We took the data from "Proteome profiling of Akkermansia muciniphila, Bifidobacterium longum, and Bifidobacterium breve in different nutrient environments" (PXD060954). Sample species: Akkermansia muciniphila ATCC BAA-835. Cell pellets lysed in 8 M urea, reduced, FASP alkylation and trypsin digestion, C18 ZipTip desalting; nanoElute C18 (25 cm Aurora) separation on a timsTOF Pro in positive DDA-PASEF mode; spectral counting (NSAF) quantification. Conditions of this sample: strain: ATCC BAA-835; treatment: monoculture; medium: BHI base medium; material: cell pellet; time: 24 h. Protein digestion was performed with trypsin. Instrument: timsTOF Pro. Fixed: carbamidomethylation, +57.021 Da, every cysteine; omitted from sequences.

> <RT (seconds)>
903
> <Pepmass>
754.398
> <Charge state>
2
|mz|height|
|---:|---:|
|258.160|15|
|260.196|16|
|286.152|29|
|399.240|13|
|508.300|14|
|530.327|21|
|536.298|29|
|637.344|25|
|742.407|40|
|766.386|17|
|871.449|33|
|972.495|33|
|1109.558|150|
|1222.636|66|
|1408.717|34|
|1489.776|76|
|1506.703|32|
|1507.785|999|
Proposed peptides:
  VWLHTEPDNGVLK, almost certain, 99%
Modified residues: none | Molecular formula: C69H106N18O20 | Share of listed intensity explained: 93% | Protein match: Fe-S metabolism associated SufE (Amuc_1753, B2UML5) | Residues: 55-67 | Organism: Akkermansia muciniphila | Measured neutral mass: 1506.781 Da | Residues the ladder does not order: P7-D8, N9-V11, L12-K13
Assignments:
- 260.196: y2
- 530.327: y5
- 742.407: y7
- 871.449: y8
- 972.495: y9
- 1109.558: y10
- 1222.636: y11
- 1408.717: y12
- 286.152: b2
- 399.240: b3
- 536.298: b4
- 637.344: b5
- 766.386: b6
- 258.160: a2
- 508.300: a4
- 1507.785: precursor